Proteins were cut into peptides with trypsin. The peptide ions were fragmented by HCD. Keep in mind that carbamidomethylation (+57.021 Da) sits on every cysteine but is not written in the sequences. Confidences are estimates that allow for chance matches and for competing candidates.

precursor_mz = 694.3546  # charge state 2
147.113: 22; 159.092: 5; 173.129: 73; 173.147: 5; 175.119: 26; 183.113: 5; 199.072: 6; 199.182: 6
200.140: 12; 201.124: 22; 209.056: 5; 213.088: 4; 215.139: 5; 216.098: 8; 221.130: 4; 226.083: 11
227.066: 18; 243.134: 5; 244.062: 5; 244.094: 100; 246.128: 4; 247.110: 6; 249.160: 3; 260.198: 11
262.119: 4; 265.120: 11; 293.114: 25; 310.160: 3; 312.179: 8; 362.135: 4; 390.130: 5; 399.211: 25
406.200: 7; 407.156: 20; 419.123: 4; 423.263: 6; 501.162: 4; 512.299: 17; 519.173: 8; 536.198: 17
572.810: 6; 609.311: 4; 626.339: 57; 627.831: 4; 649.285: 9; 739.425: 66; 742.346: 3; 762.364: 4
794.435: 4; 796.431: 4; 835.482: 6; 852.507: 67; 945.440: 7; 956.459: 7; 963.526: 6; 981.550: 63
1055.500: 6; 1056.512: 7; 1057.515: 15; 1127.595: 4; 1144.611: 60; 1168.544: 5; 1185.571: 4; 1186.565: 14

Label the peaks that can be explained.
244.094 b2 | 173.129 internal-IS-CO | 852.507 y7 | 739.425 y6 | 981.550 y8 | 1144.611 y9 | 626.339 y5 | 175.119 y1 | 399.211 y3 | 293.114 internal-YE | 201.124 internal-IS | 407.156 b3 | 227.066 b2-NH3 | 536.198 b4 | 512.299 y4 | 265.120 internal-YE-CO | 226.083 b2-H2O | 649.285 b5 | 312.179 y2 | 216.098 a2 | 519.173 b4-NH3 | 406.200 internal-YEL | 572.810 y9²⁺ | 835.482 y7-NH3 | 243.134 internal-EL | 183.113 internal-IS-H2O | 390.130 b3-NH3 | 215.139 internal-EL-CO | 609.311 y5-NH3 | 762.364 b6 | 1127.595 y9-NH3 | 627.831 y10-H2O²⁺

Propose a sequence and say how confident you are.
1. DQYELLNISHR (secure, 99%)

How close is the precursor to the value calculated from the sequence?
A theoretical m/z of 694.3519 puts the error at +3.9 ppm.